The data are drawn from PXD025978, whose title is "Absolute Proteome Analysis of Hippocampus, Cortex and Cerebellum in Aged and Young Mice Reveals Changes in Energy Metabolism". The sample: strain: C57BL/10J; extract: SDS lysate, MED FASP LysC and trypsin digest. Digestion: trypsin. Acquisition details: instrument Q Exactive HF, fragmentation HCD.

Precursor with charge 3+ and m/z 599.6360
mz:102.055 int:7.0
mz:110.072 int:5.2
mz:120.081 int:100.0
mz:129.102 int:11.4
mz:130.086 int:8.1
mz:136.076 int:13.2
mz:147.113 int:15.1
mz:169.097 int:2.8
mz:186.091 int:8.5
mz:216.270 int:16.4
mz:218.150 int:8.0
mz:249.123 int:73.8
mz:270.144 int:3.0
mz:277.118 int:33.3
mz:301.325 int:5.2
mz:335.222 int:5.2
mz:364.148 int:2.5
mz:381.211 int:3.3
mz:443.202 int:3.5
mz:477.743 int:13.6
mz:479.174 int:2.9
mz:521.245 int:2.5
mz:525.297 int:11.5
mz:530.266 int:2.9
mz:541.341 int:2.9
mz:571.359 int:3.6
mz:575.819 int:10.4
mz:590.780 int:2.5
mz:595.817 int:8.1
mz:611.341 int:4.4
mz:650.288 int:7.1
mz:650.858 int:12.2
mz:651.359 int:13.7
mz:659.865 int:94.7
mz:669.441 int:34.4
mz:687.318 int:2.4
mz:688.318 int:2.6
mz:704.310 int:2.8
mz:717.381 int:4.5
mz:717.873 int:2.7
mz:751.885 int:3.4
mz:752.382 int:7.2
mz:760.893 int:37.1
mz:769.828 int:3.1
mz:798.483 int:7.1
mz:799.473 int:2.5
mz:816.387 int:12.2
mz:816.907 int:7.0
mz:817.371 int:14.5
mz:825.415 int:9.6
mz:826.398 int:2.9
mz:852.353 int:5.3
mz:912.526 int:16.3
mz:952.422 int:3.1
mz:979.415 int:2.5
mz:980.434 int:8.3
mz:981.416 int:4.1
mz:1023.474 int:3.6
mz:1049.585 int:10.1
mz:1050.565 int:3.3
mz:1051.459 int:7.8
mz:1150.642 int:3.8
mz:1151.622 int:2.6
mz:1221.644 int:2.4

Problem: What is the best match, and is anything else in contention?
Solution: FESDPATHNEPGVRLK (confidence 99%)

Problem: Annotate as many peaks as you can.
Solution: 102.055 [imm E] | 110.072 [imm H] | 120.081 [imm F] | 129.102 [y1-H2O] | 130.086 [y1-NH3] | 147.113 [y1] | 169.097 [int(PA)] | 249.123 [a2] | 270.144 [int(PAT)] | 277.118 [b2] | 335.222 [y6²⁺] | 364.148 [b3] | 479.174 [b4] | 521.245 [int(PATHN)] | 525.297 [y9²⁺] | 575.819 [y10²⁺] | 611.341 [y11²⁺] | 650.288 [int(PATHNE)] | 650.858 [y12-H2O²⁺] | 651.359 [y12-H2O²⁺ iso1] | 659.865 [y12²⁺] | 669.441 [y6] | 717.381 [y13²⁺] | 751.885 [y14-H2O²⁺] | 752.382 [y14-NH3²⁺] | 760.893 [y14²⁺] | 798.483 [y7] | 825.415 [y15²⁺] | 912.526 [y8] | 1049.585 [y9] | 1150.642 [y10]

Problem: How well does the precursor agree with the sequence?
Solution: The calculated value is m/z 599.6357, and the resulting error is +0.5 ppm.

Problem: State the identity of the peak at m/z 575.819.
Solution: m/z 575.819 represents y10²⁺, namely the last 10 residues (THNEPGVRLK), charge 2+.